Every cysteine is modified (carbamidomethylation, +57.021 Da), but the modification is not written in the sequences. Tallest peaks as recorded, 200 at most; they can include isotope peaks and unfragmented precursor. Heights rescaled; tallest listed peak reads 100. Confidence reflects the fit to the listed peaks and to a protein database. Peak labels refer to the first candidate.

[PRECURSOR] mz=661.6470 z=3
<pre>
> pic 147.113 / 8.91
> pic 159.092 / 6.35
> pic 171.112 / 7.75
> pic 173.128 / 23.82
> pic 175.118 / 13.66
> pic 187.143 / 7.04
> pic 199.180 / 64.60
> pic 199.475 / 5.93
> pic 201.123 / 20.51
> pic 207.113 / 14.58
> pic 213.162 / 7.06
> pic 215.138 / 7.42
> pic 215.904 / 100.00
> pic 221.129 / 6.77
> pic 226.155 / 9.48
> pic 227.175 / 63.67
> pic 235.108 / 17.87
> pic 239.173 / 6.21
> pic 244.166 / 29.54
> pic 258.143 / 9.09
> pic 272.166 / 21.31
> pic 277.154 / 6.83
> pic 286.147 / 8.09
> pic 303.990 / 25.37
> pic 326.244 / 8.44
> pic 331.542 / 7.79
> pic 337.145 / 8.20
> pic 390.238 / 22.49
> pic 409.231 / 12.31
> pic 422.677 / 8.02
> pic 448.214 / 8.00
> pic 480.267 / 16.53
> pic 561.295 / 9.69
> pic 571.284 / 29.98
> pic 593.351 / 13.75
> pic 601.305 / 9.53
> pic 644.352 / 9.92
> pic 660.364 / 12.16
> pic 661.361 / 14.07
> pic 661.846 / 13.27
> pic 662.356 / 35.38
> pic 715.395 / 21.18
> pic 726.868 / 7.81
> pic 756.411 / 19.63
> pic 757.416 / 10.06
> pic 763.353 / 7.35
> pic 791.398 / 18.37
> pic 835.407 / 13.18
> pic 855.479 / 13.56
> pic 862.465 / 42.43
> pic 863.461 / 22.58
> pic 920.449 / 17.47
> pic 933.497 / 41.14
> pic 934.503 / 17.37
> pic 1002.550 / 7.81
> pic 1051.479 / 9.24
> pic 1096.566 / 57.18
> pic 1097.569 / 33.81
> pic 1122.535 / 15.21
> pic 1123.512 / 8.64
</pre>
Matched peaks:
y1+ +R: 175.118
y3+ +HP: 409.231
y4+ +A: 480.267
y5+ +L: 593.351
y6+ +Y: 756.411
y7+ +V: 855.479
y8+ +F: 1002.550
y12++: 726.868
y13++ +E: 791.398
y6+ iso1: 757.416
Top candidate: QSEGETDFSFVYLAHPR (very likely)
Modifications: none
Theoretical neutral mass: 1981.9170 Da
Error: +1.1 ppm
Explained intensity: 12%
Backbone bonds with an ion: 9 of 16
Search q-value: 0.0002
Source protein: Dmx like 1 (DMXL1, A0A3Q1NC20)
Location: 216-232
Taxon: Bos taurus
Looks chimeric with: LLYAFAEATVPK (2+, m/z 661.87): y1+ 147.113, b2+ 227.175, y2+ 244.166, b3+ 390.238, y7+ 715.395, y8+ 862.465, y9+ 933.497, y10+ 1096.566

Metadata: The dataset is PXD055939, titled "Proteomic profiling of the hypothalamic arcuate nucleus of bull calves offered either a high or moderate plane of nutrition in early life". The sample originates from Bos taurus. Tissue homogenised with beads, protein extracted and digested with the PreOmics iST kit; peptides in 3% acetonitrile/0.1% formic acid analysed by label-free nanoLC-MS/MS on an M-Class UPLC coupled to a Q Exactive HF-X; MaxQuant/Andromeda search. Sample conditions: material: hypothalamic arcuate nucleus. The peptides come from proteins digested with trypsin. Peptides were fragmented with HCD.